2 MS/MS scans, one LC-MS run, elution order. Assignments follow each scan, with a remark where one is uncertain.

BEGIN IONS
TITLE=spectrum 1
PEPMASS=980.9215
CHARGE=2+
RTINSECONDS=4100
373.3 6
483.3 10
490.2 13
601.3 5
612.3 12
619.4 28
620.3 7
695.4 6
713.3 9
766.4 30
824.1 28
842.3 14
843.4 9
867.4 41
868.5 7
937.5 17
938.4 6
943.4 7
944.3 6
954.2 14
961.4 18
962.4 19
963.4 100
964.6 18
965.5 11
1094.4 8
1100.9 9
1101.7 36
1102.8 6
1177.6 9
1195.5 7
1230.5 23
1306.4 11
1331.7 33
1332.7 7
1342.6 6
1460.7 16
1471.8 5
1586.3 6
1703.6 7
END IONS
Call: EQNEETELDTFEDNNK[+6.0201] [good]
Calculated mass: 1959.8277 Da
Peaks accounted for:
1101.7	y9
1230.5	y10
1331.7	y11
1460.7	y12
1703.6	y14
483.3	b4-H2O
612.3	b5-H2O
713.3	b6-H2O
842.3	b7-H2O
1102.8	y9 M+1
1332.7	y11 M+1

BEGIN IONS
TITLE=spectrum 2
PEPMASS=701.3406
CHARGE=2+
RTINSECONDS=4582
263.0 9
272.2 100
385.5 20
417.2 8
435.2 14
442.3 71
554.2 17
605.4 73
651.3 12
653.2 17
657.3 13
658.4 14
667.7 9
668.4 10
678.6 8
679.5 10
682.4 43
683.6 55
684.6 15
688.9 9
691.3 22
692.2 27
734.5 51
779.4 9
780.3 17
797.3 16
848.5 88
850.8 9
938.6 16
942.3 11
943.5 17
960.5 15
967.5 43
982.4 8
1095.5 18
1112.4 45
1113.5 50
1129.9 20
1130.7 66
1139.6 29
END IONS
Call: no reliable match

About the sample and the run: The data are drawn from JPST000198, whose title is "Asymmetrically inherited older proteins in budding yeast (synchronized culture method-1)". The sample analysed here came from Saccharomyces cerevisiae. The study looks for older proteins that are asymmetrically kept by budding yeast mother cells during division. Cells were synchronized in G1 with alpha-factor mating pheromone, then grown through one cycle while newly made proteins were labelled with a stable isotope amino acid. Mother and daughter cells were then separated and analysed in three datasets, each split into fractions. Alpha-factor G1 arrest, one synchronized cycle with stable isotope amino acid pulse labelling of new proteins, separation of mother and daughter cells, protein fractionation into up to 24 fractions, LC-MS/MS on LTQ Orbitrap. Experimental condition: material: mother cells; treatment: alpha-factor synchronization; time: one cell cycle after G1 release; fraction: fraction 1. Cleavage enzyme: trypsin. For these measurements the instrument was LTQ Orbitrap. The fragment scans are low resolution (about ±0.5 m/z).